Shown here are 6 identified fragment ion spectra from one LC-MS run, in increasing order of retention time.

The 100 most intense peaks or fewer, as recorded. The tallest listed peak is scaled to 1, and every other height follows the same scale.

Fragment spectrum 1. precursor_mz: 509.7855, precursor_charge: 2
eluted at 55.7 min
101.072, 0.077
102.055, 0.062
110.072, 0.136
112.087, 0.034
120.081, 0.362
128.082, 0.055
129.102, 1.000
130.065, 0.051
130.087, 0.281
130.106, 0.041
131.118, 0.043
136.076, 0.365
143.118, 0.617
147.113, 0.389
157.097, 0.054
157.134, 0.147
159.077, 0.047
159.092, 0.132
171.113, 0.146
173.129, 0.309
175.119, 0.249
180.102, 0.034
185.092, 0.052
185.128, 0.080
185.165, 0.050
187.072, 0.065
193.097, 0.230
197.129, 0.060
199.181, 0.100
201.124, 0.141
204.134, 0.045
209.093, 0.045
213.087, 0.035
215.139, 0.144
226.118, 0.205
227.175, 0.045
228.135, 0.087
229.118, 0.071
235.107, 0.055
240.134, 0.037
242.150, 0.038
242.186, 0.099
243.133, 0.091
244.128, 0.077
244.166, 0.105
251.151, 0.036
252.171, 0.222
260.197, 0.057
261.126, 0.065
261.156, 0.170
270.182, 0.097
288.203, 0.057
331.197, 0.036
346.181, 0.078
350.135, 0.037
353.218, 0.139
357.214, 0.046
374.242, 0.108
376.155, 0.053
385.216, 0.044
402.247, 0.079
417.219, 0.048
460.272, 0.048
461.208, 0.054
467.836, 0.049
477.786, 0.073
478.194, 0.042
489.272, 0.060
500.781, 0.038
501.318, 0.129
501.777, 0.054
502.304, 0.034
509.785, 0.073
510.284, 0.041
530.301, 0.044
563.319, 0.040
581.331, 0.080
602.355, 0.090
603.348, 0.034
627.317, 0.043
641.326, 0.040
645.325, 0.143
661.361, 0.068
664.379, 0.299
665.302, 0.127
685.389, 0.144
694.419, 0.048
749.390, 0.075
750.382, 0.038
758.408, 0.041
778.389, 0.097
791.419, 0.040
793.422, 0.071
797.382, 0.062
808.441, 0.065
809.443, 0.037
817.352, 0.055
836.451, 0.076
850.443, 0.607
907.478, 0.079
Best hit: [+27.9949]-KLM[+15.9949]LDLNK
Estimated probability: 85%
Modifications: formylation on the N-terminus and oxidation on M3
Monoisotopic mass: 1017.5529 Da
Bond coverage: 7 of 7
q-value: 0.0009
Source protein: Trifunctional enzyme subunit beta, mitochondrial (HADHB, P55084)
Residues the ladder does not order: none
Identified fragments:
129.10	a1
130.09	y1-NH3
130.11	a1 isotope
147.11	y1
157.10	b1
242.19	a2
244.13	y2-NH3
252.17	b2-H2O
261.16	y2
270.18	b2
353.22	b3-CH4SO
357.21	y3-NH3
374.24	y3
376.16	internal-M[+15.9949]LD
417.22	b3
477.79	precursor-CH4SO++
489.27	y4
500.78	precursor-H2O++
502.30	a4
509.79	precursor++
510.28	precursor++ isotope
530.30	b4
581.33	b5-CH4SO
602.36	y5
627.32	b5-H2O
645.33	b5
685.39	y6-CH4SO
694.42	b6-CH4SO
749.39	y6
758.41	b6

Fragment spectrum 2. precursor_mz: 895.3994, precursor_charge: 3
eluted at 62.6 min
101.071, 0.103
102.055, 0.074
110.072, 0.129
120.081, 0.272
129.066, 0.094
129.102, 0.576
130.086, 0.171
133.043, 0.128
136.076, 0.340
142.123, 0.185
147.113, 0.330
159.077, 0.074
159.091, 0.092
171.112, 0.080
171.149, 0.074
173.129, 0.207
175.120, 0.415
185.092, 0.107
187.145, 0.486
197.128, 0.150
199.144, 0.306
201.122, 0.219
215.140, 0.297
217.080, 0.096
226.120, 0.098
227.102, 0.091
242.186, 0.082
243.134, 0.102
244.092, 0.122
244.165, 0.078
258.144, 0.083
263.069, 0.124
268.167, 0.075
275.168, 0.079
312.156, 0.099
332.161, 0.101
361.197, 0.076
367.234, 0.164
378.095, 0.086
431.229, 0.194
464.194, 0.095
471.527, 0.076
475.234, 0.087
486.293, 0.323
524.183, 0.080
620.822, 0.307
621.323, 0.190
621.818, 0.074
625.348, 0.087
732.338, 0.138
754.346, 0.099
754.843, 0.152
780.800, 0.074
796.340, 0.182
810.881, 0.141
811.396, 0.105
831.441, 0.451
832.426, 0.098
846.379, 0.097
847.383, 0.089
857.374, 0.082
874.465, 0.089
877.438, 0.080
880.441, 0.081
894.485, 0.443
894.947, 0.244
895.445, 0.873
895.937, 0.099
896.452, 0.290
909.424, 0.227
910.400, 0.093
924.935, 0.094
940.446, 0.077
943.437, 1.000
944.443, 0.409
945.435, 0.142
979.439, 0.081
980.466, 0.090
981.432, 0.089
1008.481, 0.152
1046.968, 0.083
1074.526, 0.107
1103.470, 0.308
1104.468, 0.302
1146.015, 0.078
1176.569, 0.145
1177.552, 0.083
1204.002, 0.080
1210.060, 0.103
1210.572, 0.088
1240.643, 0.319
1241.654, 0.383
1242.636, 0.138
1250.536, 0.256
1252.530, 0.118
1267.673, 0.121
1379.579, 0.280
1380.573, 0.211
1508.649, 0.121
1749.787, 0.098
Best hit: ITDDM[+15.9949]DQVELKEFC[+57.0215]PNEQNWR picked at isotope +1
Estimated probability: 90%
Other possibilities: ITDDM[+15.9949]DQ[+0.9840]VELKEFC[+57.0215]PNEQNWR, 10%
Deamidation and a 13C precursor both add about 1 Da.
Modifications: oxidation on M5 and carbamidomethylation on C14
Monoisotopic mass: 2682.1690 Da
Bond coverage: 14 of 20
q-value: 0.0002
Source protein: DnaJ homolog subfamily A member 4 (DNAJA4, Q8WW22)
Residues the ladder does not order: I1-T2, D3-Q7, E17-Q18
Identified fragments (first sequence):
101.07	imm Q
102.06	imm E
120.08	imm F
133.04	imm C(cam)
159.09	imm W
175.12	y1
187.15	a2
197.13	b2-H2O
215.14	b2
312.16	b3-H2O
361.20	y2
378.10	internal-DDM[+15.9949]
475.23	y3
732.34	y5
754.35	y11++
754.84	y11++ isotope
810.88	y12++
846.38	y6
847.38	y6 isotope
910.40	b15-H2O++
924.94	y14++
943.44	y7
944.44	y7 isotope
980.47	y15-NH3++
1103.47	y8
1104.47	y8 isotope
1250.54	y9
1379.58	y10
1380.57	y10 isotope
1749.79	y13

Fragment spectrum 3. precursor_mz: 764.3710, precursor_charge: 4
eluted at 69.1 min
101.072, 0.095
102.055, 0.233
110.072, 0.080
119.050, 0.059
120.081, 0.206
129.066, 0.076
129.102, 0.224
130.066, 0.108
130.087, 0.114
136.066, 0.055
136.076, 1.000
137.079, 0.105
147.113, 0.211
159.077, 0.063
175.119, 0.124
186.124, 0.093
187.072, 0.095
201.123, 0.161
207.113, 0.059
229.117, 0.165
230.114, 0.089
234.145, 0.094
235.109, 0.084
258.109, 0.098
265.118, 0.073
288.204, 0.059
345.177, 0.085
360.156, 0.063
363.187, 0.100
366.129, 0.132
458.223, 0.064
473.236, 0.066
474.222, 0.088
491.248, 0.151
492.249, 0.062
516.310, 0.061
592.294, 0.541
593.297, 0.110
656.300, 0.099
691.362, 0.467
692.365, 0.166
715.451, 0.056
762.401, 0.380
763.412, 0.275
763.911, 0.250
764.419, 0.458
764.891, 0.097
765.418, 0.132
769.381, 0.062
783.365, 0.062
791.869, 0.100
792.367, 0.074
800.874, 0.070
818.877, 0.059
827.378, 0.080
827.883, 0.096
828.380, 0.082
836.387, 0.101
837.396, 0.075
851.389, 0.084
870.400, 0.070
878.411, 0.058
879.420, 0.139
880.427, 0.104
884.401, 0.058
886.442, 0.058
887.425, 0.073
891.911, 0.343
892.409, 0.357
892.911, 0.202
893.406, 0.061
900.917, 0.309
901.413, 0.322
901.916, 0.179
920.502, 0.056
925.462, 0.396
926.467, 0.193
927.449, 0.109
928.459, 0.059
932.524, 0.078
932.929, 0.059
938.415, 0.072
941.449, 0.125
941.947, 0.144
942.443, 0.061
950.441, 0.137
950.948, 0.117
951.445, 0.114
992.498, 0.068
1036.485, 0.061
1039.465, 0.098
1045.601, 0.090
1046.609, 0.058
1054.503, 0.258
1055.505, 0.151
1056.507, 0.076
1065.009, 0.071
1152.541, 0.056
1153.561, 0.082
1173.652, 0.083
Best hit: EPGKFDLVYHNENGAEVVEYAVTQESK picked at isotope +2
Estimated probability: 99%
Modifications: none
Monoisotopic mass: 3051.4462 Da
Bond coverage: 13 of 26
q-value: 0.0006
Source protein: Coilin (COIL, P38432)
Residues the ladder does not order: E1-G14
Identified fragments:
101.07	imm Q
102.06	a1
110.07	imm H
120.08	imm F
129.07	internal-GA
129.10	y1-H2O
130.09	y1-NH3
136.08	imm Y
137.08	imm Y isotope
147.11	y1
186.12	internal-GK
201.12	internal-VT
207.11	internal-YA-CO
229.12	internal-DL
230.11	internal-TQ
234.15	y2
235.11	internal-YA
258.11	internal-QE
345.18	y3-H2O
363.19	y3
458.22	internal-VTQE
473.24	y4-H2O
474.22	y4-NH3
491.25	y4
492.25	y4 isotope
592.29	y5
593.30	y5 isotope
656.30	b6-H2O
691.36	y6
692.37	y6 isotope
762.40	y7
769.38	b7-H2O
791.87	b14-H2O++
792.37	b14-H2O++ isotope
800.87	b14++
827.38	b15-H2O++
827.88	b15-NH3++
828.38	b15-NH3++ isotope
836.39	b15++
891.91	b16-H2O++
892.41	b16-H2O++ isotope
892.91	b16-H2O++ 2nd isotope
893.41	b16-H2O++ 3rd isotope
900.92	b16++
901.41	b16++ isotope
901.92	b16++ 2nd isotope
925.46	y8
926.47	y8 isotope
941.45	b17-H2O++
941.95	b17-H2O++ isotope
942.44	b17-H2O++ 2nd isotope
950.44	b17++
950.95	b17++ isotope
951.45	b17++ 2nd isotope
1036.49	y9-H2O
1054.50	y9
1055.51	y9 isotope
1056.51	y9 2nd isotope
1153.56	y10

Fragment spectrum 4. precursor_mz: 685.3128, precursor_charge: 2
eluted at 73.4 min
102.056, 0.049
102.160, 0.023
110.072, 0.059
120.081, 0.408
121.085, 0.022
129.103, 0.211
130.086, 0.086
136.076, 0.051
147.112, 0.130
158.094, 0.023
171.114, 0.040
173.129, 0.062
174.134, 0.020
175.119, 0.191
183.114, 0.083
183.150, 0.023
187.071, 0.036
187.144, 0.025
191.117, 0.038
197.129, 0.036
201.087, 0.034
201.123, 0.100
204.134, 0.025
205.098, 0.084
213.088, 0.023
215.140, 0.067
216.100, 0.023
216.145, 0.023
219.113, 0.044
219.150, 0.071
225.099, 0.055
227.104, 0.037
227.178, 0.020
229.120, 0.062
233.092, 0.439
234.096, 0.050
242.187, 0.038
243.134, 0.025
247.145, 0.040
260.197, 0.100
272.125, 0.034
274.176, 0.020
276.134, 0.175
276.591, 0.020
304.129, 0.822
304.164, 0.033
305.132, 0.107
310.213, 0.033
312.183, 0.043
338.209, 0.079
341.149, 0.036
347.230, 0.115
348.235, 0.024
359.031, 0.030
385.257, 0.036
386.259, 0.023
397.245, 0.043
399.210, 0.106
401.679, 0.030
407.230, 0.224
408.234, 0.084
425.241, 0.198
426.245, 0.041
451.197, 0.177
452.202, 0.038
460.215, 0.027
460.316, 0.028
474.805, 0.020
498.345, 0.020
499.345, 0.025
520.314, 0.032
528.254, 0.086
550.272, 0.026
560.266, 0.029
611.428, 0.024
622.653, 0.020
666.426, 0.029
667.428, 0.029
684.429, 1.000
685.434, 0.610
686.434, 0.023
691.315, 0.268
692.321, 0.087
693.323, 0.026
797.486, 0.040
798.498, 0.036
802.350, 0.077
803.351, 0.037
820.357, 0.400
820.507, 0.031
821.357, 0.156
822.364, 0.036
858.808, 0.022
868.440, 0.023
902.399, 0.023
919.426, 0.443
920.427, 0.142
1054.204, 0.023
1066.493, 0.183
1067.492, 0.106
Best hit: [+27.9949]-GFAFVEYESHR
Estimated probability: 90%
Modifications: formylation on the N-terminus
Monoisotopic mass: 1368.6099 Da
Bond coverage: 8 of 10
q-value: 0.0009
Residues the ladder does not order: G1-F2, S9-H10
Identified fragments:
102.06	imm E
110.07	imm H
120.08	imm F
121.09	imm F isotope
136.08	imm Y
158.09	y1-NH3
175.12	y1
191.12	internal-FA-CO
201.12	internal-VE-CO
205.10	a2
219.11	internal-FA
219.15	internal-FV-CO
225.10	internal-SH
229.12	internal-VE
233.09	b2
234.10	b2 isotope
247.15	internal-FV
276.13	a3
304.13	b3
305.13	b3 isotope
399.21	y3
401.68	y6-H2O++
451.20	b4
452.20	b4 isotope
460.22	y7++
528.25	y4
550.27	b5
560.27	y9-H2O++
691.32	y5
692.32	y5 isotope
693.32	y5 2nd isotope
802.35	y6-H2O
803.35	y6-H2O isotope
820.36	y6
821.36	y6 isotope
822.36	y6 2nd isotope
902.40	y7-NH3
919.43	y7
920.43	y7 isotope
1066.49	y8
1067.49	y8 isotope

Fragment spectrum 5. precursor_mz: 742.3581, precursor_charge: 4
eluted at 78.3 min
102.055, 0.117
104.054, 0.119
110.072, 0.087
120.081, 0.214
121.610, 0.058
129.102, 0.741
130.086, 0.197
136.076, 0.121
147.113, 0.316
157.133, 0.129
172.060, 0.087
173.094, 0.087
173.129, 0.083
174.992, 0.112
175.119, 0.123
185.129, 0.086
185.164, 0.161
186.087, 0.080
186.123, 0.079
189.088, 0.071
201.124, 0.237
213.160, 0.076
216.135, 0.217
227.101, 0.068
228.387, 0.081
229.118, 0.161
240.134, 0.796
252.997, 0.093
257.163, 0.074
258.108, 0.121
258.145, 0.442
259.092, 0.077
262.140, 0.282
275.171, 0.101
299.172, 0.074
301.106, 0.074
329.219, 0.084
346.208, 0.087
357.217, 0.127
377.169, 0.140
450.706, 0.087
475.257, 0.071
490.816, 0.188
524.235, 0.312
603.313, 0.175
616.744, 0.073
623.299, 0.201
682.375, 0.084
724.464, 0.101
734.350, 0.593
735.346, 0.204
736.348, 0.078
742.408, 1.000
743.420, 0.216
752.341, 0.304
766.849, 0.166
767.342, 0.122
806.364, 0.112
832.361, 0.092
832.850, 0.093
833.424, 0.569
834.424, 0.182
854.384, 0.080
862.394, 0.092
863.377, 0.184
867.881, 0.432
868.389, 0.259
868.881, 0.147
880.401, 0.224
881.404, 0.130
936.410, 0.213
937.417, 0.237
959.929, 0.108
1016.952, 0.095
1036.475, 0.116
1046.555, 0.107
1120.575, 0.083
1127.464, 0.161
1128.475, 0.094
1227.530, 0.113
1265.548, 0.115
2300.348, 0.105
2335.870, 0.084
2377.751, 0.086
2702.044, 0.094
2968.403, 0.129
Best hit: SKPDKDLLM[+15.9949]EEDDMALANVVMQEAQK picked at isotope +2
Estimated probability: 90%
Other possibilities: SKPDKDLLMEEDDM[+15.9949]ALANVVMQEAQK picked at isotope +2, 5%
These differ only in where the modification sits.
Modifications: oxidation on M9
Monoisotopic mass: 2963.3926 Da
Bond coverage: 14 of 25
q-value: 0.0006
Source protein: Condensin-2 complex subunit D3 (NCAPD3, P42695)
Residues the ladder does not order: S1-K2, P3-L7, L8-D13, L16-A17
Identified fragments (first sequence):
102.06	imm E
104.05	imm M
129.10	y1-H2O
130.09	y1-NH3
147.11	y1
216.14	b2
257.16	y2-H2O
258.15	y2-NH3
262.14	b7+++
275.17	y2
299.17	internal-LAN
346.21	y3
475.26	y4
603.31	y5
682.38	internal-PDKDLL
734.35	y6
766.85	b13++
832.36	b14++
833.42	y7
834.42	y7 isotope
867.88	b15++
868.39	b15++ isotope
959.93	b17++
1016.95	b18++

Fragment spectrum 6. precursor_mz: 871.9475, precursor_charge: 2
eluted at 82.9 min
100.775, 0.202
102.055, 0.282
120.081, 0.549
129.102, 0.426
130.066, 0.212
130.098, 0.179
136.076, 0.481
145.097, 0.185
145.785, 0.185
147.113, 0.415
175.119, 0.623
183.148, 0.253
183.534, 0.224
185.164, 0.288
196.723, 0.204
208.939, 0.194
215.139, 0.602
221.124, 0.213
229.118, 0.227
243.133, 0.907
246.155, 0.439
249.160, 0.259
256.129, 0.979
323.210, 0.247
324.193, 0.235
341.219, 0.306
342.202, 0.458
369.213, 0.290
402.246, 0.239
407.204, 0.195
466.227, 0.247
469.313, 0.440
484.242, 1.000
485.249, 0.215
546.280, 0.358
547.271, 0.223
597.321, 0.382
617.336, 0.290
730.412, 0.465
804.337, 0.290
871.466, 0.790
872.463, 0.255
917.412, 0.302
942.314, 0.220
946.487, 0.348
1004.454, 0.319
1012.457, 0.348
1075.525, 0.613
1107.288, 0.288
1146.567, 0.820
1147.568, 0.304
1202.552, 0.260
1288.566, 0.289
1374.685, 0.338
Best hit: [+27.9949]-VQLDLAETDLSQGVAR
Estimated probability: 90%
Modifications: formylation on the N-terminus
Monoisotopic mass: 1741.8846 Da
Bond coverage: 11 of 15
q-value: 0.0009
Source protein: Extended synaptotagmin-1 (ESYT1, Q9BSJ8)
Residues the ladder does not order: V1-Q2, T8-D9, S11-Q12, G13-V14
Identified fragments:
102.06	imm E
175.12	y1
229.12	internal-LD
246.16	y2
256.13	b2
341.22	a3
342.20	internal-LDL
369.21	b3
402.25	y4
466.23	b4-H2O
484.24	b4
485.25	b4 isotope
597.32	b5
617.34	y6
730.41	y7
946.49	y9
1075.53	y10
1146.57	y11
1147.57	y11 isotope
1374.69	y13

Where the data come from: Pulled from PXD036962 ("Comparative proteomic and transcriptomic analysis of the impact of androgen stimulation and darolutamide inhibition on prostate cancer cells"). Organism: Homo sapiens. Sample details: strain: VCaP; material: prostate cancer cell line. Digestion enzyme: trypsin. Fragmentation was carried out by HCD, with Q Exactive Plus as the instrument.